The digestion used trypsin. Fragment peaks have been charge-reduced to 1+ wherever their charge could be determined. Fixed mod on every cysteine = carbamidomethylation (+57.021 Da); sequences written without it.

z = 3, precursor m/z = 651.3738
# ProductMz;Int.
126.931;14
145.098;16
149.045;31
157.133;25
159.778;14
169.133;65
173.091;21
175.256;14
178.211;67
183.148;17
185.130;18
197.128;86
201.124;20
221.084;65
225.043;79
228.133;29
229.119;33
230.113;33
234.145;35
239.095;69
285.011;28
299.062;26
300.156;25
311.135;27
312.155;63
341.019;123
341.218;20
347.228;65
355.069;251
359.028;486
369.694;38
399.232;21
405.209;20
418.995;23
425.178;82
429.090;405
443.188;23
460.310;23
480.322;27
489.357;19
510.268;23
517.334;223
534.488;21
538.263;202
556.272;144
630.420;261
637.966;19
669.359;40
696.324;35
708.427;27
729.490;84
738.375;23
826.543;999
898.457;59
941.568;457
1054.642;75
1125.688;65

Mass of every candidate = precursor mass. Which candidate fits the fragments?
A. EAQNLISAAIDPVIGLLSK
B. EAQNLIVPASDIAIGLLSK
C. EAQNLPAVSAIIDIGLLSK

Option A, EAQNLISAAIDPVIGLLSK. Matches (b and y ions) = 14 for A, 8 for B and 7 for C.

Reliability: 0.99
Assigned peaks: 826.543: y8+ | 941.568: y9+ | 630.420: y6+ | 517.334: y5+ | 538.263: b5-H2O+ | 556.272: b5+ | 197.128: int PV | 729.490: y7+ | 425.178: b4-H2O+ | 1054.642: y10+ | 169.133: int PV-CO | 347.228: y3+ | 1125.688: y11+ | 312.155: int DPV | 898.457: b9+ | 669.359: b6+ | 234.145: y2+ | 229.119: int ID | 230.113: int SAA | 228.133: int NL | 311.135: b3-H2O+ | 300.156: int AID | 157.133: int AI-CO | 460.310: y4+ | 443.188: b4+ | 738.375: b7-H2O+ | 173.091: a2+ | 341.218: int NLI | 201.124: int IS | 185.130: int AI